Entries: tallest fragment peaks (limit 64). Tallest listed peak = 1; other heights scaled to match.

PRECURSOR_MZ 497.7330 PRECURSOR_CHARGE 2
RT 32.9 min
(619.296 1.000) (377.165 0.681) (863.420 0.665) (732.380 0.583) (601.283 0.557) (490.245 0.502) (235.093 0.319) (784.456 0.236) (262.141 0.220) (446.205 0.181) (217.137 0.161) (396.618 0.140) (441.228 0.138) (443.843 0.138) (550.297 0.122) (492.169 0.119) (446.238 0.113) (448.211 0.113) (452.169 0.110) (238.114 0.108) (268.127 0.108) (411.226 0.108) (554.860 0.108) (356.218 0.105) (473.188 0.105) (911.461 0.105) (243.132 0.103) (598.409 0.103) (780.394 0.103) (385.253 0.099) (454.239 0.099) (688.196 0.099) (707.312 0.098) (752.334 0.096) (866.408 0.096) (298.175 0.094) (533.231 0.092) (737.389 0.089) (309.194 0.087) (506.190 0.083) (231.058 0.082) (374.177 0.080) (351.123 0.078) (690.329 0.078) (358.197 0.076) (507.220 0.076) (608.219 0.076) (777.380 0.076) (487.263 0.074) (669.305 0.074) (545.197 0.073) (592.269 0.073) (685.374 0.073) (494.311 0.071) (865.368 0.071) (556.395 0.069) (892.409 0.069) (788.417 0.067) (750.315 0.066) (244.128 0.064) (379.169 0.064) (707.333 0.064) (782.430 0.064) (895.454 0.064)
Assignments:
ion	m/z
y5	619.296
y3	377.165
y7	863.420
y6	732.380
y5-H2O	601.283
a2	235.093
y2	262.141
int IEL	356.218
int ELDD	473.188
int IE	243.132
int MIE	374.177
int MIEL	487.263
y2-H2O	244.128
Proposed peptide: MMIELDDK 99%
Formula: C41H71N9O15S2; Calculated monoisotopic mass: 993.4511 Da; Precursor mass error: +0.3 ppm; Intensity explained: 46%; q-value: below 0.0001; From protein: DNA topoisomerase 4 subunit A (parC, O54478); Residues: 601-608; Organism: Caulobacter vibrioides; Precursor neutral mass: 993.451 Da

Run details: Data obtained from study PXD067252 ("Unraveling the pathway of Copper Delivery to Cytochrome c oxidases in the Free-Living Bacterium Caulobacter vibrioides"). The sample analysed here came from Caulobacter vibrioides NA1000. Sample details: strain: NA1000; material: whole cells. Peptides were produced with trypsin as the protease. Acquisition instrument: timsTOF Pro.